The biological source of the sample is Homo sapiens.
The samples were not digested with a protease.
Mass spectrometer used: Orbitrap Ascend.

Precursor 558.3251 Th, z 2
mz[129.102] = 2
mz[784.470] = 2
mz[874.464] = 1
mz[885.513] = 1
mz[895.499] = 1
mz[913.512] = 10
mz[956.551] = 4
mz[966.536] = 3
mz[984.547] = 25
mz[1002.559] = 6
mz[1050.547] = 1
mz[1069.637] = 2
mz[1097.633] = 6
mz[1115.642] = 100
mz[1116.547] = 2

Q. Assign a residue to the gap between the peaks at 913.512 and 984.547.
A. The spacing of 71.035 matches alanine (A), whose residue mass is 71.037.

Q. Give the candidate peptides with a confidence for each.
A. LKRKEEEAL
Est. probability: 99%

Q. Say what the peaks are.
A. 784.470 b6; 874.464 y7; 885.513 a7; 895.499 b7-H2O; 913.512 b7; 956.551 a8; 966.536 b8-H2O; 984.547 b8; 1002.559 y8; 1115.642 precursor

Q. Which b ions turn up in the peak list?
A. b6, b7 and b8.